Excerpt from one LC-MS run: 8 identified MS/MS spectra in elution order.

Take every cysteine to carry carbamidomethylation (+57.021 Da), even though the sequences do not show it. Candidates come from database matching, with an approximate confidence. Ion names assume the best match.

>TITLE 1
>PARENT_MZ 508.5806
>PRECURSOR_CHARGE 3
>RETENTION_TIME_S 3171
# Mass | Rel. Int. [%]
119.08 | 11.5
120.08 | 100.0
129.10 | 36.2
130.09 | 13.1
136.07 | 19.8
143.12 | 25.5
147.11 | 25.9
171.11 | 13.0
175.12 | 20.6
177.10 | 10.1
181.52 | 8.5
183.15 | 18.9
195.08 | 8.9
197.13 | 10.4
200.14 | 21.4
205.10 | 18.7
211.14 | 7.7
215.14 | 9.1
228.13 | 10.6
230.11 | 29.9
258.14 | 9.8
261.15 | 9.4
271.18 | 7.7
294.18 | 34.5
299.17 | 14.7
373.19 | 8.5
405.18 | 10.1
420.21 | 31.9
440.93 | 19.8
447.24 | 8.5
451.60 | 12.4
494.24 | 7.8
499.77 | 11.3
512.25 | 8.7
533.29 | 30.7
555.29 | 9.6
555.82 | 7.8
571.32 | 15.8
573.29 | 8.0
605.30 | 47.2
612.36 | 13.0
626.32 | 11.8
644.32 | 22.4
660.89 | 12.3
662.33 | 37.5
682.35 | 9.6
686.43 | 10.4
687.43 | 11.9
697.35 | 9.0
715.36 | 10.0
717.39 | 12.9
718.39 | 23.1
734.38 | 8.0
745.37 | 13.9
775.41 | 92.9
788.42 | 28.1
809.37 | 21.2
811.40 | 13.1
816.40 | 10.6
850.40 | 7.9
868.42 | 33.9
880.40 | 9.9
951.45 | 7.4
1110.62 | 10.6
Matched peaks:
y1-H2O	129.10
y1-NH3	130.09
y1	147.11
b2	230.11
y2-H2O	258.14
y4	420.21
y5	533.29
b5	573.29
b6-H2O	626.32
b6	644.32
y6	662.33
b7-H2O	697.35
b7	715.36
y7-CH4SO	745.37
y7	809.37
y8-CH4SO	816.40
y8	880.40
y9	951.45
Suggested sequence: TQITEAAM[Oxidation]ELGSEK
P(correct): 99%
Probable second peptide in the scan: AGIGISAWNK (2+), giving y2 261.15, b4 299.17, y3 447.24, y5 605.30, y6 718.39, y7 775.41

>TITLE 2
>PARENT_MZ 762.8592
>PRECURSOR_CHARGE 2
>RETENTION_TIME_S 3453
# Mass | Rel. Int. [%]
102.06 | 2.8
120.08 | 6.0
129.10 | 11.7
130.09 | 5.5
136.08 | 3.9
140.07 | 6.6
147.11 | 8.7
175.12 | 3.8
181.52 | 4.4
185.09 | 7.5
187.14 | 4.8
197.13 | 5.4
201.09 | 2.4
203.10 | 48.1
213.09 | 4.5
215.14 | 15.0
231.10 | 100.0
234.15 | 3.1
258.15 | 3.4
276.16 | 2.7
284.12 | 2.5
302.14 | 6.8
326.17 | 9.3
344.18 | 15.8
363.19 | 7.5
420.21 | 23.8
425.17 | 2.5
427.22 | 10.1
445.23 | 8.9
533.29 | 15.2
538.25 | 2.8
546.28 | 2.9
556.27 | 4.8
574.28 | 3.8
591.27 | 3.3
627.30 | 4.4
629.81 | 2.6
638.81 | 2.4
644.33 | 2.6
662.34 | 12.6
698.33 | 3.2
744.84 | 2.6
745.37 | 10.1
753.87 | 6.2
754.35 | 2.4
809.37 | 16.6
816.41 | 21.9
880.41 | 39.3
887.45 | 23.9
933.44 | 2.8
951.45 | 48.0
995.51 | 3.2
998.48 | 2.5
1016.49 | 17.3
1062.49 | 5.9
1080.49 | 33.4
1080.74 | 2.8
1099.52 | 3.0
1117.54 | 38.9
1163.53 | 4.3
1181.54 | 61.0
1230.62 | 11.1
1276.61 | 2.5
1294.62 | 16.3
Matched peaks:
E immonium	102.06
y1-H2O	129.10
y1-NH3	130.09
y1	147.11
IT-CO internal	187.14
IT-H2O internal	197.13
EA internal	201.09
a2	203.10
b2-H2O	213.09
IT internal	215.14
b2	231.10
y2-H2O	258.15
y2	276.16
TEA-H2O internal	284.12
TEA internal	302.14
b3-H2O	326.17
b3	344.18
y3	363.19
y4	420.21
b4-H2O	427.22
b4	445.23
y5	533.29
a5	546.28
b5-H2O	556.27
b5	574.28
y11 2+	591.27
b6-H2O	627.30
y12-H2O 2+	638.81
y6-H2O	644.33
y6	662.34
y7-CH4SO	745.37
prec-NH3 2+	754.35
y7	809.37
y8-CH4SO	816.41
y8	880.41
y9-CH4SO	887.45
y9-H2O	933.44
y9	951.45
y10-CH4SO	1016.49
y10-H2O	1062.49
y10	1080.49
y11-CH4SO	1117.54
y11-H2O	1163.53
y11	1181.54
y12-CH4SO	1230.62
y12-H2O	1276.61
y12	1294.62
Suggested sequence: TEITEAAM[Oxidation]ELGSEK
P(correct): 99%

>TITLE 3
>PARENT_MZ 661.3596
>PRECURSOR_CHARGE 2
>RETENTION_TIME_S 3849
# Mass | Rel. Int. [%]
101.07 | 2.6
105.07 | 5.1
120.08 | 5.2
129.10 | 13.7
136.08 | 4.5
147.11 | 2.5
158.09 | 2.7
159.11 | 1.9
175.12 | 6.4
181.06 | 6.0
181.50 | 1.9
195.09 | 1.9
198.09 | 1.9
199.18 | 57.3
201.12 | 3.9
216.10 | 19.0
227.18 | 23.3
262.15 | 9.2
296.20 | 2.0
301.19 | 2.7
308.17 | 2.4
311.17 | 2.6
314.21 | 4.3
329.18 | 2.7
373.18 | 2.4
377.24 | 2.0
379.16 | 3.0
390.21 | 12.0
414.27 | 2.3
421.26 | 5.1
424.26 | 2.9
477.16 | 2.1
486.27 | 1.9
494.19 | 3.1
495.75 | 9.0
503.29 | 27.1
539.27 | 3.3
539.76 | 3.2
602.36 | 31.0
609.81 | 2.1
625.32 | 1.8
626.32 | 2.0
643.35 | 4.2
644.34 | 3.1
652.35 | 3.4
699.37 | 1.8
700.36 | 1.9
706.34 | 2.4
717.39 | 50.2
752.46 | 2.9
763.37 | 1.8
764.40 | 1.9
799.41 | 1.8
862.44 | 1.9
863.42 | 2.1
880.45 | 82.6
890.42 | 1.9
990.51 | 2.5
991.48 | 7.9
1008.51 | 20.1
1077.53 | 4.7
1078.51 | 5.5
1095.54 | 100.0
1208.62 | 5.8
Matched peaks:
Q immonium	101.07
Y immonium	136.08
y1-NH3	158.09
y1	175.12
SQ-H2O internal	198.09
a2	199.18
LS internal	201.12
SQ internal	216.10
b2	227.18
y2	262.15
b3-H2O	296.20
LSQ-H2O internal	311.17
b3	314.21
LSQ internal	329.18
y3-NH3	373.18
SQY internal	379.16
y3	390.21
b4-H2O	424.26
y4-NH3	486.27
SQYD internal	494.19
y8-H2O 2+	495.75
y4	503.29
y9-H2O 2+	539.27
y9-NH3 2+	539.76
y5	602.36
prec-H2O 2+	652.35
y6-H2O	699.37
y6-NH3	700.36
y6	717.39
y7-H2O	862.44
y7-NH3	863.42
y7	880.45
y8-H2O	990.51
y8-NH3	991.48
y8	1008.51
y9-H2O	1077.53
y9-NH3	1078.51
y9	1095.54
y10	1208.62
Suggested sequence: LLSQYDVLQSR
P(correct): 99%

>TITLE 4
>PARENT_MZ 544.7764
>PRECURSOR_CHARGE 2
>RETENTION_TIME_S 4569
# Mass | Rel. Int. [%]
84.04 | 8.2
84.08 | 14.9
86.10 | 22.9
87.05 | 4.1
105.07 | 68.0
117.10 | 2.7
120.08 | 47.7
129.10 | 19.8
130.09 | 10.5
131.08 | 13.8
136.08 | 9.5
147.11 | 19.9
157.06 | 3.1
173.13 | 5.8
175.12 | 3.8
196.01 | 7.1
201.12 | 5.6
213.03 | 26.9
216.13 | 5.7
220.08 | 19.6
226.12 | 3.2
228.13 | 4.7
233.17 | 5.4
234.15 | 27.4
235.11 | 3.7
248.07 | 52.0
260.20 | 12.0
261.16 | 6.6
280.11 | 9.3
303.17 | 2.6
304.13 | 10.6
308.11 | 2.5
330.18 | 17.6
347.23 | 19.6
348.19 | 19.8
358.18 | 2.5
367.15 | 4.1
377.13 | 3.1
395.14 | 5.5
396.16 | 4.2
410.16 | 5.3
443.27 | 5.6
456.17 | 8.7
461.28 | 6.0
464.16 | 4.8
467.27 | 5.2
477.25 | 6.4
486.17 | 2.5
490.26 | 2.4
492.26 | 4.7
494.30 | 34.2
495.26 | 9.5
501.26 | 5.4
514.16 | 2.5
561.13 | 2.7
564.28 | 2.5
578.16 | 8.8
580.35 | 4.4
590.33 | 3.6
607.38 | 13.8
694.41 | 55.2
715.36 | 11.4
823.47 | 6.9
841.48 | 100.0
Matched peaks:
K-NH3 immonium	84.08
L/I immonium	86.10
F immonium	120.08
y1-H2O	129.10
y1-NH3	130.09
y1	147.11
SI-CO internal	173.13
SI internal	201.12
y2-H2O	216.13
a2	220.08
IF-CO internal	233.17
y2	234.15
FS internal	235.11
b2	248.07
IF internal	261.16
CF-CO internal	280.11
CF internal	308.11
FSI-H2O internal	330.18
y3	347.23
FSI internal	348.19
a3	367.15
b3-H2O	377.13
b3	395.14
SIFL internal	461.28
b4-H2O	464.16
y8-H2O 2+	492.26
y4	494.30
FSIF internal	495.26
y8 2+	501.26
y5	607.38
y6	694.41
y7-H2O	823.47
y7	841.48
Suggested sequence: SCFSIFLSK
P(correct): 99%

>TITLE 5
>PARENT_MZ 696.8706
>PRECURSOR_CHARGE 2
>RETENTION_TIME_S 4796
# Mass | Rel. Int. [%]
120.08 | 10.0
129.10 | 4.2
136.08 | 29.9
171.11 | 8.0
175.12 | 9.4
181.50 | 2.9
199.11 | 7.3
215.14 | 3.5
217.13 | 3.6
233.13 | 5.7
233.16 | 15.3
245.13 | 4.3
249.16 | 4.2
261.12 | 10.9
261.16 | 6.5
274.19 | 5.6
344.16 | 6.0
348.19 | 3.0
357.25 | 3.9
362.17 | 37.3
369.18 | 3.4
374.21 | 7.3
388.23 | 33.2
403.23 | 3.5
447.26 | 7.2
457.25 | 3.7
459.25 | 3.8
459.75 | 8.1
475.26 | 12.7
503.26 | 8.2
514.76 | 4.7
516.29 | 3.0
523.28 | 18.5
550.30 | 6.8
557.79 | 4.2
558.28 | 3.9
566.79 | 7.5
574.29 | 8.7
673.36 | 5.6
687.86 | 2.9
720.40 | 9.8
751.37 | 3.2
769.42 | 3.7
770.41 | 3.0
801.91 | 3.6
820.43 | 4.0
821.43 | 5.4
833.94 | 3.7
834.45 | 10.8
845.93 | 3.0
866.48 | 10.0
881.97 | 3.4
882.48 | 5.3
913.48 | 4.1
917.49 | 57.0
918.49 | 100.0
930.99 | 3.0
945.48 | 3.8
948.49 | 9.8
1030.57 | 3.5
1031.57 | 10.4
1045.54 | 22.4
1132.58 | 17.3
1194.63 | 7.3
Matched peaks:
F immonium	120.08
y1	175.12
a2	233.16
b2	261.16
y2	274.19
b3	348.19
y3	403.23
y9-NH3 2+	514.76
y9 2+	523.28
y4	550.30
y10-H2O 2+	557.79
y10-NH3 2+	558.28
y10 2+	566.79
prec-H2O 2+	687.86
y6	720.40
y7	834.45
y8	948.49
y9	1045.54
y10	1132.58
Suggested sequence: LFSPNNGLFEVR
P(correct): 98%

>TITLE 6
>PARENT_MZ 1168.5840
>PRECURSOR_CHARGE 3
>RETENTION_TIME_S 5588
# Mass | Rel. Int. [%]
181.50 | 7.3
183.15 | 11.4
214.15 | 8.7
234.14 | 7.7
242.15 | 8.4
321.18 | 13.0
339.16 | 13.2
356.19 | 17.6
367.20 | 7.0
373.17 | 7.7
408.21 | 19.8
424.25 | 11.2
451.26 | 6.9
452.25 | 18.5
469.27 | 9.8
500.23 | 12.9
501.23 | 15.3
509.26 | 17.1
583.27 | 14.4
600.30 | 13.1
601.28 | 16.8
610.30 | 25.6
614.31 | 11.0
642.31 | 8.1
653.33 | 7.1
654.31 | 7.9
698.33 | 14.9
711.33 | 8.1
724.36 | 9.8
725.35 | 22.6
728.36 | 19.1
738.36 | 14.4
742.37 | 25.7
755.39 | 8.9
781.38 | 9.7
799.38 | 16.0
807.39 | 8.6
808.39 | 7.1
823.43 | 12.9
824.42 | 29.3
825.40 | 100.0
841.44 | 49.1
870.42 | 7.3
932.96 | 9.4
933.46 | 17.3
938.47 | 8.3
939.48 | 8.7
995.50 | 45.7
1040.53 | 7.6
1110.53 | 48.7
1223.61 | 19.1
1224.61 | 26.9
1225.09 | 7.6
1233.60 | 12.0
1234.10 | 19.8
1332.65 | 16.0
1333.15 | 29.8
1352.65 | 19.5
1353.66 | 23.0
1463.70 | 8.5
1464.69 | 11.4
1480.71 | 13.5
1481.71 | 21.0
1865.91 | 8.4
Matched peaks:
a2	214.15
y2	234.14
b2	242.15
y3	321.18
b3-NH3	339.16
b3	356.19
SDAV internal	373.17
y4	408.21
b4-H2O	451.26
b4-NH3	452.25
b4	469.27
PISSD internal	500.23
y5	509.26
PISSDT internal	601.28
y6	610.30
PSSIQE internal	642.31
b6-H2O	653.33
b6-NH3	654.31
b7-H2O	724.36
b7-NH3	725.35
y7	738.36
b7	742.37
b8-H2O	823.43
b8-NH3	824.42
y8	825.40
b8	841.44
y18 2+	932.96
y18 2+ isotope	933.46
y9	938.47
y9 isotope	939.48
y10	995.50
y11	1110.53
y12	1223.61
y12 isotope	1224.61
y13	1352.65
y13 isotope	1353.66
y14	1480.71
y14 isotope	1481.71
Suggested sequence: QINISDAVPTPISSDTPSSIQEIDGISQTTSSSK
P(correct): 99%

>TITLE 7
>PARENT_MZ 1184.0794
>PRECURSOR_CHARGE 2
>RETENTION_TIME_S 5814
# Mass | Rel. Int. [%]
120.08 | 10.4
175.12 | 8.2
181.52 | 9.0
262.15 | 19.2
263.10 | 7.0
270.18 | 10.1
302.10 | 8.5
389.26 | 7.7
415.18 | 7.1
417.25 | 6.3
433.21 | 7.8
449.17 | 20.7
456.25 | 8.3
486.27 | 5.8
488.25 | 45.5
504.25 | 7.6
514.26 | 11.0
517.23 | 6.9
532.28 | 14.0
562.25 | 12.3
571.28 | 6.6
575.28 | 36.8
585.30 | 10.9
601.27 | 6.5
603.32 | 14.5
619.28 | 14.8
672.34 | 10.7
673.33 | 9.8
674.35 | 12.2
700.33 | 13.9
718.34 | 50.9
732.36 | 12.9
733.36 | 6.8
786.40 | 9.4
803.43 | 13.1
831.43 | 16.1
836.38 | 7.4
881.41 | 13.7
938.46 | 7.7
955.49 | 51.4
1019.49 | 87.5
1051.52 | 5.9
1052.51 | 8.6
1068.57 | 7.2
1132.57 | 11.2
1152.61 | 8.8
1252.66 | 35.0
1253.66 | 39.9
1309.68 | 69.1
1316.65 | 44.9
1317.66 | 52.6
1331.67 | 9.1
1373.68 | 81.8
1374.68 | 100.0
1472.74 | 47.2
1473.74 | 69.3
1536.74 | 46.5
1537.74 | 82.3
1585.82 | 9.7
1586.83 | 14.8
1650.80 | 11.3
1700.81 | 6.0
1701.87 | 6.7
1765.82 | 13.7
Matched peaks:
F immonium	120.08
y1	175.12
y2	262.15
b3	270.18
DAD internal	302.10
a4	389.26
DADI internal	415.18
b4	417.25
GIFD internal	433.21
FDAD internal	449.17
y4	488.25
b5	532.28
y5	575.28
b6-H2O	585.30
b6	603.32
y6	674.35
b7-H2O	700.33
b7	718.34
a8	803.43
b8	831.43
y9-CH4SO	955.49
y9	1019.49
b10	1051.52
y10-CH4SO	1068.57
y10	1132.57
y12-CH4SO	1252.66
y12-CH4SO isotope	1253.66
y13-CH4SO	1309.68
y12	1316.65
y12 isotope	1317.66
y13	1373.68
y13 isotope	1374.68
y14-CH4SO	1472.74
y14-CH4SO isotope	1473.74
y14	1536.74
y14 isotope	1537.74
y15-CH4SO	1585.82
y15-CH4SO isotope	1586.83
Suggested sequence: VGIFDADIYGPSLPTM[Oxidation]VSPESR
P(correct): 99%

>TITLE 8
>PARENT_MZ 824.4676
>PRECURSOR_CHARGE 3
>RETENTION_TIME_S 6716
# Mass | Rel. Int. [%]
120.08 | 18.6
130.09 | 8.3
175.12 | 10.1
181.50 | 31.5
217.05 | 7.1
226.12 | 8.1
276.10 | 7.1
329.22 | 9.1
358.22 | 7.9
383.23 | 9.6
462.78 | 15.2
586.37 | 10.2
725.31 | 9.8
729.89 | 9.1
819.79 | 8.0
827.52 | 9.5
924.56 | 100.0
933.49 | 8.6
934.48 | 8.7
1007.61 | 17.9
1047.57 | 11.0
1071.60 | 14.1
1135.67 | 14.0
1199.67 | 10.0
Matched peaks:
F immonium	120.08
y1	175.12
PQ internal	226.12
QM[Oxidation] internal	276.10
PFL internal	358.22
y8 2+	462.78
y5	586.37
y7	827.52
y8	924.56
b9	933.49
y9-CH4SO	1007.61
y9	1071.60
y10-CH4SO	1135.67
y10	1199.67
Suggested sequence: LSGVANFPFLLLQM[Oxidation]PQILLNAR
P(correct): 90%

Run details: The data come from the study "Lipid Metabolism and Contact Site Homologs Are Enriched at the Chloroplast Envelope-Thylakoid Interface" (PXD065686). The analysed material came from Lathyrus oleraceus. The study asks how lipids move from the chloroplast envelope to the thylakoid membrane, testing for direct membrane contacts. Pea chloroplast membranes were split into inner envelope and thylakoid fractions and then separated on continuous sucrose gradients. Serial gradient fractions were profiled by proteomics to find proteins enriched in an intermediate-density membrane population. Recorded for this sample: material: chloroplast membrane fraction; extract: sucrose gradient membrane fraction, in-gel tryptic digest. Proteolysis: trypsin. Spectra were acquired on Orbitrap Eclipse.